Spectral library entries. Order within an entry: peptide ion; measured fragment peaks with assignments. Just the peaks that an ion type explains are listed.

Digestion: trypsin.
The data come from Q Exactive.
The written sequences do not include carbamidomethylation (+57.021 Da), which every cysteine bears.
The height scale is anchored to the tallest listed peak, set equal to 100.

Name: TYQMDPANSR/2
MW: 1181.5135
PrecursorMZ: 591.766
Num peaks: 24
169.0975 2 int(PA)
175.1192 7 y1
202.0825 2 int(NS)
232.1121 2 int(QM-CO)
237.1237 60 a2
260.1074 2 int(QM)
262.1519 3 y2
265.1187 10 b2
272.6460 5 y5 2+
283.1416 2 int(PAN)
292.1299 5 int(YQ)
359.1653 2 y3-NH3
376.1954 3 y3
393.1778 6 b3
447.2309 4 y4
450.7048 7 y8-H2O 2+
526.2758 2 y5-H2O
527.2593 5 y5-NH3
544.2850 100 y5
659.3115 12 y6
790.3527 18 y7
900.4022 2 y8-H2O
901.3856 8 y8-NH3
918.4108 19 y8
Reliability: 99%